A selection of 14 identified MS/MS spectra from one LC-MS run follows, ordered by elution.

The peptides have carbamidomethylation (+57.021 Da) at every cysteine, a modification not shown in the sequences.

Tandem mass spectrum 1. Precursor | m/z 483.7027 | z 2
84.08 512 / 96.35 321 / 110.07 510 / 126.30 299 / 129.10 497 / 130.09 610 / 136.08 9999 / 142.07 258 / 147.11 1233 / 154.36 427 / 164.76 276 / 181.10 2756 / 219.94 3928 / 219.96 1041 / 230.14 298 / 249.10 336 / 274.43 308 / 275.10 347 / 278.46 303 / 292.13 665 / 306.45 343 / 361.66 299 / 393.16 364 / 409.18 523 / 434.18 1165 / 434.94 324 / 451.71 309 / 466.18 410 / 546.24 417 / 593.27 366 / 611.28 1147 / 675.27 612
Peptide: YQEHM[Oxidation]DK
Chance of being right: 99%
Modified residues: oxidation on M5
Bond coverage: 4 of 6
Source protein: Small ribosomal subunit protein uS15m (bonsai, Q8WTC1)
Residues the ladder does not order: Y1-Q2, M5-D6
Ions assigned:
mz,ion
84.08,immonium K-NH3
110.07,immonium H
129.10,y1-H2O
130.09,y1-NH3
136.08,immonium Y
147.11,y1
275.10,b2-NH3
292.13,b2
393.16,y6-H2O(2+)
409.18,y3
546.24,y4
611.28,y5-CH4SO
675.27,y5

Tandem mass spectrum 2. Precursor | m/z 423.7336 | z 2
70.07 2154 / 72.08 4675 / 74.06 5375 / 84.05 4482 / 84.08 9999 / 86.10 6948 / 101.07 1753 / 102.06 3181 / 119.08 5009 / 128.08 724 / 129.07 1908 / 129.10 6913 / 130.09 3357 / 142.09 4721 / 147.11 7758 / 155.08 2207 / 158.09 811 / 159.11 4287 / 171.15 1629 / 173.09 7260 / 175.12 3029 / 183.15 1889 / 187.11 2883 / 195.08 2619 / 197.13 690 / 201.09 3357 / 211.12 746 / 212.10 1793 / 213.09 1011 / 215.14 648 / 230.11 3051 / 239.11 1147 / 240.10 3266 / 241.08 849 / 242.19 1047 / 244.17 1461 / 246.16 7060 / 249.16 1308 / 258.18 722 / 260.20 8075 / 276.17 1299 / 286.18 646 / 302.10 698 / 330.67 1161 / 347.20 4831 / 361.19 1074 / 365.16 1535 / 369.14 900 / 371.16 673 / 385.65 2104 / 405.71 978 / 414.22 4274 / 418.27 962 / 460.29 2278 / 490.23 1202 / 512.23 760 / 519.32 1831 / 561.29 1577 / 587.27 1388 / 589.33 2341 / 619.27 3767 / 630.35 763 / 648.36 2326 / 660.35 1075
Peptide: TALDGELK
Chance of being right: 95%
Modified residues: none
Bond coverage: 4 of 7
Source protein: Protein kintoun (Nop17l, Q0E9G3)
Residues the ladder does not order: T1-A2, D4-E6
Ions assigned:
mz,ion
74.06,a1
84.05,immonium E-H2O
84.08,immonium K-NH3
86.10,immonium L/I
102.06,immonium E
129.10,y1-H2O
130.09,y1-NH3
147.11,y1
155.08,b2-H2O
173.09,b2
242.19,y2-H2O
258.18,a3
260.20,y2
286.18,b3
302.10,internal DGE
561.29,y5
587.27,b6

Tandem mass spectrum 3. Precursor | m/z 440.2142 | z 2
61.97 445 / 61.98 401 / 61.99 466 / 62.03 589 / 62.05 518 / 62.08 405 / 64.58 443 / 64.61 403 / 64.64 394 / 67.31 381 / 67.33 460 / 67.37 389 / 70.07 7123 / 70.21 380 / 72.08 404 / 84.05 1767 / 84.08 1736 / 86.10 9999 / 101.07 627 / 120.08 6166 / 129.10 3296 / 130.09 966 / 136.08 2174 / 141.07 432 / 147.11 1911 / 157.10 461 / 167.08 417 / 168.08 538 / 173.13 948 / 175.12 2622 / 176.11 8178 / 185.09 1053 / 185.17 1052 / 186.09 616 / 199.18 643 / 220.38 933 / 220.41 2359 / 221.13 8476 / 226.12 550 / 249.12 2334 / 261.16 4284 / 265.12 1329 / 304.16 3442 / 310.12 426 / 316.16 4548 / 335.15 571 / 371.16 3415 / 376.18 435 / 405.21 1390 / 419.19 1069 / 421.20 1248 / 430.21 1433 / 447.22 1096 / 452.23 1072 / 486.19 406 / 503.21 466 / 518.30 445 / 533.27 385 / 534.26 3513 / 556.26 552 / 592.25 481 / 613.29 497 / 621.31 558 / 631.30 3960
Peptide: FTPSADNK
Chance of being right: 99%
Modified residues: none
Bond coverage: 6 of 7
Source protein: LD07162p (vig, Q9V426)
Residues the ladder does not order: F1-T2
Ions assigned:
mz,ion
70.07,immonium P
84.08,immonium K-NH3
120.08,immonium F
129.10,y1-H2O
130.09,y1-NH3
147.11,y1
157.10,internal PS-CO
167.08,internal PS-H2O
185.09,internal PS
221.13,a2
249.12,b2
261.16,y2
316.16,y6(2+)
371.16,internal PSAD
376.18,y3
447.22,y4
534.26,y5
613.29,y6-H2O
631.30,y6

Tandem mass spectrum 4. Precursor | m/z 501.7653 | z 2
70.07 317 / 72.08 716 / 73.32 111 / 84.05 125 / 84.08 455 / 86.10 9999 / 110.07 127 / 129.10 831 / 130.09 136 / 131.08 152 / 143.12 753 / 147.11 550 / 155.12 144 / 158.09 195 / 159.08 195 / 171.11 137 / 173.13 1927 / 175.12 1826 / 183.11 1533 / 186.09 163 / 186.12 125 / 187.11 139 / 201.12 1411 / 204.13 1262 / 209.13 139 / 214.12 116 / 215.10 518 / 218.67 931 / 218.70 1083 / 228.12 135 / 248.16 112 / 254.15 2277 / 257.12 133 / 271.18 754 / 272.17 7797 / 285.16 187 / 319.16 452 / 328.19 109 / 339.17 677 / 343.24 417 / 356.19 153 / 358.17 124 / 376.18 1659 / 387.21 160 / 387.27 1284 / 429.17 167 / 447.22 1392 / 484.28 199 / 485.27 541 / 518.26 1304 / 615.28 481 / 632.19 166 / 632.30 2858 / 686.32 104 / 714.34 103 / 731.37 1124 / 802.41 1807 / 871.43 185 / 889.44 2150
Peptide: KEINDIDR
Chance of being right: 90%
Modified residues: none
Bond coverage: 3 of 7
Source protein: Muscle-specific protein 300 kDa (Msp300, M9MRD1)
Residues the ladder does not order: K1-I3, D5-D7
Ions assigned:
mz,ion
84.05,immonium E-H2O
84.08,immonium K-NH3
86.10,immonium L/I
158.09,y1-NH3
175.12,y1
343.24,a3
485.27,b4
518.26,y4
615.28,y5-NH3
632.30,y5

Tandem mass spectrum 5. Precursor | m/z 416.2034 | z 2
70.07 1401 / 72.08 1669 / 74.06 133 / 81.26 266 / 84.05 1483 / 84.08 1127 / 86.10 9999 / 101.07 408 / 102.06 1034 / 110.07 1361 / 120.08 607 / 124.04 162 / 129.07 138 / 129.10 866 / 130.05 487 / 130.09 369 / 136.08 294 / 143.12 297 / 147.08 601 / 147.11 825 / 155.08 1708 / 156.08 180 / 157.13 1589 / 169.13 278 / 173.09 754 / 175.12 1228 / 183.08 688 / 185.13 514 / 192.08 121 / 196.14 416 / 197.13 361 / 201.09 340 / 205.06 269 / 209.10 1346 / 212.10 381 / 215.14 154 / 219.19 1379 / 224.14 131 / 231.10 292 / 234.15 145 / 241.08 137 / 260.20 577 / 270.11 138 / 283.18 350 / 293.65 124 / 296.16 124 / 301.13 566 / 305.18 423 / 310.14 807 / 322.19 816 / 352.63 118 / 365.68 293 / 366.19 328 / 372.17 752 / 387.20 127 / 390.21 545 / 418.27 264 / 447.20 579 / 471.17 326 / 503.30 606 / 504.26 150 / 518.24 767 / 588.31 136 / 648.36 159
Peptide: EALAHYQ
Chance of being right: 99%
Modified residues: none
Bond coverage: 5 of 6
Source protein: GH03305p (Phgdh, Q9VKI8)
Residues the ladder does not order: E1-A2
Ions assigned:
mz,ion
84.05,immonium E-H2O
86.10,immonium L/I
101.07,immonium Q
102.06,a1
110.07,immonium H
129.07,y1-H2O
130.05,y1-NH3
136.08,immonium Y
147.08,y1
173.09,a2
183.08,b2-H2O
201.09,b2
296.16,b3-H2O
310.14,y2
322.19,internal LAH
372.17,internal AHY
447.20,y3
504.26,b5-H2O
518.24,y4

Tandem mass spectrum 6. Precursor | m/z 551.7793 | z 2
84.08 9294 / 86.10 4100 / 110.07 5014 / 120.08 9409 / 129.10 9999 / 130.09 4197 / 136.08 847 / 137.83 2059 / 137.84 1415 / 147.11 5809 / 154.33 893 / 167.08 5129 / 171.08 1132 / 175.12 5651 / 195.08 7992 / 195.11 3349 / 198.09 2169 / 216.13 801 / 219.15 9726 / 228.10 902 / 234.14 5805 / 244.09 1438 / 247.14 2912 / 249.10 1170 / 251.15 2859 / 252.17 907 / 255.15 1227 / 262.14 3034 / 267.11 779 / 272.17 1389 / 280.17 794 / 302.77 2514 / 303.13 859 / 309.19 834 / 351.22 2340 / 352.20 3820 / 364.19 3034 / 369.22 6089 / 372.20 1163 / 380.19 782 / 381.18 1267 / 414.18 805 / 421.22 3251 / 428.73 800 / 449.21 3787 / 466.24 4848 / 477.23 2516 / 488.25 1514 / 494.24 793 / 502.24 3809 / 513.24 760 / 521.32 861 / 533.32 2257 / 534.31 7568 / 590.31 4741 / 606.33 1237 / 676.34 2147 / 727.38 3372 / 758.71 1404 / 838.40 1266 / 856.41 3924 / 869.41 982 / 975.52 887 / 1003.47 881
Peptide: VFEHLNESK
Chance of being right: 99%
Modified residues: none
Bond coverage: 7 of 8
Source protein: GH07821p (mRpS22, Q9VAY9)
Residues the ladder does not order: N6-E7
Ions assigned:
mz,ion
84.08,immonium K-NH3
86.10,immonium L/I
110.07,immonium H
120.08,immonium F
129.10,y1-H2O
130.09,y1-NH3
147.11,y1
216.13,y2-H2O
219.15,a2
234.14,y2
247.14,b2
364.19,y6(2+)
380.19,internal EHL
414.18,internal FEH
477.23,y4
494.24,internal EHLN
502.24,y8(2+)
513.24,b4
590.31,y5
727.38,y6
838.40,y7-H2O
856.41,y7
869.41,b7

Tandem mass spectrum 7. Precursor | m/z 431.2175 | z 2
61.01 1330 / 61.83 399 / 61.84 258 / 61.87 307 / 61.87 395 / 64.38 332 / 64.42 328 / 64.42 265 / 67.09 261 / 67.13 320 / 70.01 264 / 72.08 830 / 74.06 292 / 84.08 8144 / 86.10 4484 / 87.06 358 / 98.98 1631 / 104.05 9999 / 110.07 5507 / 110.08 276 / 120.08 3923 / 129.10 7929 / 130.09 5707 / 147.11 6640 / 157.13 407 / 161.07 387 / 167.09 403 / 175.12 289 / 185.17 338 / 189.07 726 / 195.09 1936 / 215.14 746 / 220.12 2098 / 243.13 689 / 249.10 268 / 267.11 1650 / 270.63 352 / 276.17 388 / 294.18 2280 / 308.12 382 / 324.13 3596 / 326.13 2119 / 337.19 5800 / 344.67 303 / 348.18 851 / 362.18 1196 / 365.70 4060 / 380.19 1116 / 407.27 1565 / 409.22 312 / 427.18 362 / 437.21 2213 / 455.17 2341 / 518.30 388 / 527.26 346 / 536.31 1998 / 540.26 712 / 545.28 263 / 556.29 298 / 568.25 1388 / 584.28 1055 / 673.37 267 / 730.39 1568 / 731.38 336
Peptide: MGHELFK
Chance of being right: 99%
Modified residues: none
Bond coverage: 6 of 6
Source protein: Succinate--CoA ligase [ADP/GDP-forming] subunit alpha, mitochondrial (Scsalpha1, Q94522)
Residues the ladder does not order: none
Ions assigned:
mz,ion
84.08,immonium K-NH3
86.10,immonium L/I
104.05,immonium M
110.07,immonium H
120.08,immonium F
129.10,y1-H2O
130.09,y1-NH3
147.11,y1
161.07,a2
167.09,internal GH-CO
189.07,b2
195.09,internal GH
215.14,internal EL-CO
243.13,internal EL
249.10,internal HE-H2O
267.11,internal HE
276.17,y2-H2O
294.18,y2
308.12,b3-H2O
324.13,internal GHE
326.13,b3
337.19,y5(2+)
362.18,internal HEL-H2O
365.70,y6(2+)
380.19,internal HEL
407.27,y3
427.18,a4
437.21,internal GHEL
455.17,b4
518.30,y4-H2O
527.26,internal HELF
536.31,y4
540.26,a5
568.25,b5
673.37,y5
730.39,y6

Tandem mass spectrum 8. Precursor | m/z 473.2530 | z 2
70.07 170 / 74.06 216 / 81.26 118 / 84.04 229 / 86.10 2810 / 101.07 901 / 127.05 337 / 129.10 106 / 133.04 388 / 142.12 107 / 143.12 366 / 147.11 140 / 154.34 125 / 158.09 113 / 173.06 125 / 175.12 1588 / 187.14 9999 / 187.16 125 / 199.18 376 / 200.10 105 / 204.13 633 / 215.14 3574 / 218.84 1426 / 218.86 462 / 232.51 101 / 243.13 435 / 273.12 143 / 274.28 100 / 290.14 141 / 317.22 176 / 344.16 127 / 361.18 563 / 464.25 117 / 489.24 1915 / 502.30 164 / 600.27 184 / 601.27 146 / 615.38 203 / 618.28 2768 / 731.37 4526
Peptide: TLLEQADR
Chance of being right: 99%
Modified residues: none
Bond coverage: 6 of 7
Residues the ladder does not order: T1-L2
Ions assigned:
mz,ion
74.06,a1
84.04,immonium E-H2O
86.10,immonium L/I
101.07,immonium Q
158.09,y1-NH3
175.12,y1
187.14,a2
200.10,internal QA
215.14,b2
243.13,internal LE
273.12,y2-NH3
290.14,y2
344.16,y3-NH3
361.18,y3
464.25,precursor-H2O(2+)
489.24,y4
600.27,y5-H2O
618.28,y5
731.37,y6

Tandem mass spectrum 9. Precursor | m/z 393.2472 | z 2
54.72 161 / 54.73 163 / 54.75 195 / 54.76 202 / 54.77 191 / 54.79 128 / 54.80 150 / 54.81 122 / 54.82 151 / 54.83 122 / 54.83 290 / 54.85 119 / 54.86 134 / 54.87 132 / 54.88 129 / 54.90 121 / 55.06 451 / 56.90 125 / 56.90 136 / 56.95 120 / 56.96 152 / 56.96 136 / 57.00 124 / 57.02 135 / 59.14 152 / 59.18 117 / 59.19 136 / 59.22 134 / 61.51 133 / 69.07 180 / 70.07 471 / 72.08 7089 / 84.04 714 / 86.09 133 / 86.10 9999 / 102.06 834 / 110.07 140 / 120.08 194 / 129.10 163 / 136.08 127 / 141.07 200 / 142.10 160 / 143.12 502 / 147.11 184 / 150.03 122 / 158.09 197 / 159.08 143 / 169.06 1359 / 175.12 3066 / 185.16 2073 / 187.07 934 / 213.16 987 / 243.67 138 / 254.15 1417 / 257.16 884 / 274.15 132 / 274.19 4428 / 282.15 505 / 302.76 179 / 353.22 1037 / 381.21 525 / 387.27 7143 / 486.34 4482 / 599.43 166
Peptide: EGIVIVR
Chance of being right: 99%
Modified residues: none
Bond coverage: 5 of 6
Source protein: Hulk, isoform F (hlk, E1JGY6)
Residues the ladder does not order: E1-G2
Ions assigned:
mz,ion
72.08,immonium V
84.04,immonium E-H2O
86.10,immonium L/I
102.06,a1
158.09,y1-NH3
159.08,a2
169.06,b2-H2O
175.12,y1
185.16,internal IV-CO
187.07,b2
213.16,internal IV
243.67,y4(2+)
257.16,y2-NH3
274.19,y2
282.15,b3-H2O
381.21,b4-H2O
387.27,y3
486.34,y4

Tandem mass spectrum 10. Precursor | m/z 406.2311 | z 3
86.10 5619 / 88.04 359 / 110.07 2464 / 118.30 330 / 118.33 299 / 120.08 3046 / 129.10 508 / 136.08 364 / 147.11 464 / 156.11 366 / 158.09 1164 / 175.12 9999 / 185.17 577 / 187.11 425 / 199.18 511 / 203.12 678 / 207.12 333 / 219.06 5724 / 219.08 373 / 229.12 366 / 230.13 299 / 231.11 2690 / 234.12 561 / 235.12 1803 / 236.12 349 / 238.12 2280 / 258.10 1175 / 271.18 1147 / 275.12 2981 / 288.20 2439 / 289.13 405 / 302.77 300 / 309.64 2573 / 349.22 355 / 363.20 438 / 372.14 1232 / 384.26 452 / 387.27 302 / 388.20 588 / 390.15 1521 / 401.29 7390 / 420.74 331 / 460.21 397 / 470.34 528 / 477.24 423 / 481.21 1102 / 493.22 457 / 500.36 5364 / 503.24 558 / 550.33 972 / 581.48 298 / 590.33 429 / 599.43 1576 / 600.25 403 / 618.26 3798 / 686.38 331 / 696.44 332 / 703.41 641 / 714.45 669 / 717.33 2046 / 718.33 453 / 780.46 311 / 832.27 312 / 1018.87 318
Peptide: HHDIDVVLIR
Chance of being right: 99%
Modified residues: none
Bond coverage: 8 of 9
Source protein: Isocitrate dehydrogenase (NAD(+)) 3 non-catalytic subunit gamma, isoform A (Idh3g, Q8MT18)
Residues the ladder does not order: none
Ions assigned:
mz,ion
86.10,immonium L/I
88.04,immonium D
110.07,immonium H
158.09,y1-NH3
175.12,y1
229.12,internal DI
271.18,y2-NH3
275.12,b2
288.20,y2
309.64,b5(2+)
349.22,y6-NH3(2+)
372.14,b3-H2O
384.26,y3-NH3
390.15,b3
401.29,y3
481.21,internal HDID
500.36,y4
503.24,b4
599.43,y5
618.26,b5
696.44,y6-H2O
714.45,y6
717.33,b6

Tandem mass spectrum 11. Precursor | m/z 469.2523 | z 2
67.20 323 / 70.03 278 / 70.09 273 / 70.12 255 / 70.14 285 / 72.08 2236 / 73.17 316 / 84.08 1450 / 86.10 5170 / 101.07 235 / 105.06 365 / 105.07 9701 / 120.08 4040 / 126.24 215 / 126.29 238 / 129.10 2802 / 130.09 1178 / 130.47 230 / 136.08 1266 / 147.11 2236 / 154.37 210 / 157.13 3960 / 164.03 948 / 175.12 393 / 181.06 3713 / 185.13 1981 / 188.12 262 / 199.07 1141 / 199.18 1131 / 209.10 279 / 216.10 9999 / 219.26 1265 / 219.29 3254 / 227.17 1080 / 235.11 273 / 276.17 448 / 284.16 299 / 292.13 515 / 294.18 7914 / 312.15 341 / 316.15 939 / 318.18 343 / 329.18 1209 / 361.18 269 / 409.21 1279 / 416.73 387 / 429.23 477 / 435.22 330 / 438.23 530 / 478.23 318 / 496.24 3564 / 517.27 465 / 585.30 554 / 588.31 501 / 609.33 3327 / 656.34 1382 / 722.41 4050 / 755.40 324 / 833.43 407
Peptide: SQLLSDFK
Chance of being right: 99%
Modified residues: none
Bond coverage: 6 of 7
Source protein: Small ribosomal subunit protein mS23 (mRpS23, Q8IP62)
Residues the ladder does not order: S1-Q2
Ions assigned:
mz,ion
84.08,immonium K-NH3
86.10,immonium L/I
101.07,immonium Q
120.08,immonium F
129.10,y1-H2O
130.09,y1-NH3
147.11,y1
199.07,b2-NH3
199.18,internal LL-CO
216.10,b2
227.17,internal LL
276.17,y2-H2O
294.18,y2
312.15,b3-NH3
316.15,internal LSD
329.18,b3
409.21,y3
416.73,y7-H2O(2+)
429.23,internal LLSD
478.23,y4-H2O
496.24,y4
609.33,y5
722.41,y6

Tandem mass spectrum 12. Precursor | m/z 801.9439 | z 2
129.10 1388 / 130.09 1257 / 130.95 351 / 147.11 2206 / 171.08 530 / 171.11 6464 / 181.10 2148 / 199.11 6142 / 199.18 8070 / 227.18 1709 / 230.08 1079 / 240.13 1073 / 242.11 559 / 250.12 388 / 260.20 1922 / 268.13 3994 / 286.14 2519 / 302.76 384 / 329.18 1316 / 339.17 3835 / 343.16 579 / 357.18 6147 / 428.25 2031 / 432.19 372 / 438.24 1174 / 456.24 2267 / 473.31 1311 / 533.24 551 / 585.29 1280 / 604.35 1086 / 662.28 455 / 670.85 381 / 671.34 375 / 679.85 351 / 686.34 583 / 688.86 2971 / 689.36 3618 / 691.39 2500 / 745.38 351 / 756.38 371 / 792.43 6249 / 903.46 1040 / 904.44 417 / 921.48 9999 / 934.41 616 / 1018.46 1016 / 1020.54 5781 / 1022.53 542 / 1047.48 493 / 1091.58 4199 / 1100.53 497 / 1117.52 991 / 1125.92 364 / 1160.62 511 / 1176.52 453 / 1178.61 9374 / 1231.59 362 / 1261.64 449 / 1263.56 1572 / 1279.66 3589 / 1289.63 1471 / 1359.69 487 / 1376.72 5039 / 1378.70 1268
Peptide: IIPTSAVETSMNVIK
Chance of being right: 99%
Modified residues: none
Bond coverage: 12 of 14
Source protein: Titin (sls, Q9I7U4)
Residues the ladder does not order: N12-V13
Ions assigned:
mz,ion
129.10,y1-H2O
130.09,y1-NH3
147.11,y1
171.11,internal AV
181.10,internal PT-H2O
199.11,internal PT
199.18,a2
227.18,b2
260.20,y2
268.13,internal PTS-H2O
286.14,internal PTS
357.18,internal PTSA
432.19,internal SMNV
456.24,internal PTSAV
473.31,y4
585.29,internal PTSAVE
604.35,y5
679.85,y13-H2O(2+)
688.86,y13(2+)
691.39,y6
792.43,y7
903.46,y8-H2O
921.48,y8
1020.54,y9
1091.58,y10
1178.61,y11
1261.64,y12-H2O
1279.66,y12
1359.69,y13-NH3
1376.72,y13

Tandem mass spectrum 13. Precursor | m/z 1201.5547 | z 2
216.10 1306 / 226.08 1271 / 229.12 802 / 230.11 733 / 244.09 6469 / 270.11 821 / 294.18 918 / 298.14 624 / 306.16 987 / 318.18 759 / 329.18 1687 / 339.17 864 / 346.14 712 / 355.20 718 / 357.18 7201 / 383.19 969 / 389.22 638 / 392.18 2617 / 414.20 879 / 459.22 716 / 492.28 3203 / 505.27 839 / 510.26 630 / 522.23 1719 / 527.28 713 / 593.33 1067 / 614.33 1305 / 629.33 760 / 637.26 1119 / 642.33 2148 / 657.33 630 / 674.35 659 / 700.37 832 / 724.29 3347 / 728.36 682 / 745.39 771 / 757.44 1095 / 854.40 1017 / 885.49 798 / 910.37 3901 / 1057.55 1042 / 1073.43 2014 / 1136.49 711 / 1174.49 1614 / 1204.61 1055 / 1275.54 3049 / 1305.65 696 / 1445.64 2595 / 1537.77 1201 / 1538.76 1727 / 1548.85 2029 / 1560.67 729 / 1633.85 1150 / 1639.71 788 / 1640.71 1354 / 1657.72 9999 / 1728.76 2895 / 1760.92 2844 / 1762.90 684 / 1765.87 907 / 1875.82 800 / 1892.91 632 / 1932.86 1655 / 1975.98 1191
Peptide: NEILGFAPDGITTYWSDNCTK
Chance of being right: 99%
Modified residues: only the fixed ones
Bond coverage: 15 of 20
Residues the ladder does not order: N1-E2, G10-I11, N18-K21
Ions assigned:
mz,ion
216.10,a2
226.08,b2-H2O
244.09,b2
270.11,internal PDG
318.18,internal LGF
329.18,a3
339.17,b3-H2O
357.18,b3
383.19,internal PDGI
389.22,internal LGFA
510.26,b5-NH3
522.23,y4
527.28,b5
637.26,y5
657.33,b6-NH3
674.35,b6
724.29,y6
728.36,b7-NH3
745.39,b7
910.37,y7
1073.43,y8
1174.49,y9
1275.54,y10
1445.64,y12
1560.67,y13
1639.71,y14-H2O
1640.71,y14-NH3
1657.72,y14
1728.76,y15
1765.87,b16
1875.82,y16
1932.86,y17

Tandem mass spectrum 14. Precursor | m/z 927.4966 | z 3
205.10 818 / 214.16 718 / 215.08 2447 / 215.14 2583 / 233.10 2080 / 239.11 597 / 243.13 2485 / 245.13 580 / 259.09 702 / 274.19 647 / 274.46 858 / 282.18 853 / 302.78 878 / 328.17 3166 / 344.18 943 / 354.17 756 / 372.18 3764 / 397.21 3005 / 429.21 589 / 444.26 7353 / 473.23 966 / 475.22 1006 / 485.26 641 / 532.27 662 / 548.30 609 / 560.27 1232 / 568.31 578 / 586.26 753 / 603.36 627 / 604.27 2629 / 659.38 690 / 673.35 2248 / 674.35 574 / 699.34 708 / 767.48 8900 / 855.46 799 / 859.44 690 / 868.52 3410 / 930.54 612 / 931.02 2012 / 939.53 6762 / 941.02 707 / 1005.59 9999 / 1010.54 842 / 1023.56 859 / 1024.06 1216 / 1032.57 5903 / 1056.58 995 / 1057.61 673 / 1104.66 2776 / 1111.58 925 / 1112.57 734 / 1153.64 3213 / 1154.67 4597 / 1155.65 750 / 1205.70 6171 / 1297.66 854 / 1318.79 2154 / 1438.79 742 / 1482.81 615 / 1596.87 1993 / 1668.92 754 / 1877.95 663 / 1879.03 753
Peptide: MTLEEIWPLADYITVHTPLIPATR
Chance of being right: 99%
Modified residues: none
Bond coverage: 14 of 23
Source protein: GH03305p (Phgdh, Q9VKI8)
Residues the ladder does not order: M1-T2, L3-E4, P8-A10, D11-Y12, P18-L19, P21-R24
Ions assigned:
mz,ion
205.10,a2
215.08,b2-H2O
215.14,internal TL
233.10,b2
239.11,internal HT
243.13,internal LE
259.09,internal EE
282.18,internal PLA
328.17,b3-H2O
344.18,internal TLE
354.17,internal LEE-H2O
372.18,internal LEE
397.21,internal PLAD
444.26,y4
475.22,b4
485.26,internal LEEI
560.27,internal PLADY
603.36,y11(2+)
604.27,b5
673.35,internal PLADYI
699.34,b6-H2O
767.48,y7
868.52,y8
931.02,y17-NH3(2+)
939.53,y17(2+)
1005.59,y9
1023.56,y18-H2O(2+)
1024.06,y18-NH3(2+)
1032.57,y18(2+)
1104.66,y10
1112.57,b19(2+)
1153.64,y20(2+)
1205.70,y11
1318.79,y12
1596.87,y14

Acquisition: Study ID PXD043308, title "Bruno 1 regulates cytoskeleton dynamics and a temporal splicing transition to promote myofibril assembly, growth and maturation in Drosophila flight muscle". Species of origin: Drosophila melanogaster. The study examines how the CELF family RNA-binding protein Bruno 1 (Bru1) controls myofibril assembly, growth and maturation and a developmental splicing transition in Drosophila indirect flight muscle. Whole-proteome label-free mass spectrometry compared control (w1118) and bru1 mutant (bru1M2) flight muscle at 72 h after puparium formation and in 1-day adults, with 4 biological replicates per genotype, alongside mRNA-Seq. Sample conditions: material: flight muscle. enzyme=trypsin. Acquisition: HCD on Q Exactive HF.